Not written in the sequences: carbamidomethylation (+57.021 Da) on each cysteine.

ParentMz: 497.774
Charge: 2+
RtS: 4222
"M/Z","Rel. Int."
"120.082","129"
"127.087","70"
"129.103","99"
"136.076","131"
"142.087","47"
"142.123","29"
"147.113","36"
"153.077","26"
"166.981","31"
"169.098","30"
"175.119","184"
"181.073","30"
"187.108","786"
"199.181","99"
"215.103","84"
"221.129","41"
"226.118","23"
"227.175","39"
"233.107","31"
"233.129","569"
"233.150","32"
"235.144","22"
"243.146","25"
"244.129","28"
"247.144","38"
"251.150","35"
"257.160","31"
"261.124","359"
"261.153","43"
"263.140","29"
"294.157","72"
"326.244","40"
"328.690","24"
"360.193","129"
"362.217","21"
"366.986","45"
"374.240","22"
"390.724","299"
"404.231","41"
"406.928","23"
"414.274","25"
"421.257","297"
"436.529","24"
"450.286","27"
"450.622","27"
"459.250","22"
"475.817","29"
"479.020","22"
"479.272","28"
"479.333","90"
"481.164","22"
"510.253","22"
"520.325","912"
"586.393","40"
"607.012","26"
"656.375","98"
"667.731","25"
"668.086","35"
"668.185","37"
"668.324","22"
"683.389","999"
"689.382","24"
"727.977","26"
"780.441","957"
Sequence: N[+0.9840]VPYVFVR
Confidence: 99%
Modified residues: deamidation on N1
Molecular formula: C48H71N11O12
Calculated mass: 993.5284 Da
Bond coverage: 5 of 7
Protein: NHP2-like protein 1 (SNU13, P55769)
Location: 77-84
Neutral mass: 993.533 Da
Fragment annotation: 120.082 is immonium F; 136.076 is immonium Y; 175.119 is y1; 187.108 is a2; 215.103 is b2; 233.129 is int. PY-CO; 235.144 is int. YV-CO; 247.144 is int. VF; 257.160 is y2-NH3; 261.124 is int. PY; 263.140 is int. YV; 360.193 is int. VPY; 390.724 is y6(2+); 404.231 is y3-NH3; 421.257 is y3; 520.325 is y4; 683.389 is y5; 780.441 is y6

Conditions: Taxon: Homo sapiens. Conditions of this sample: run type: fraction series; strain: HEK293; material: cells; dose: 25 µg peptide; fraction: 06. Cleaved with trypsin. Fragmentation mode: HCD.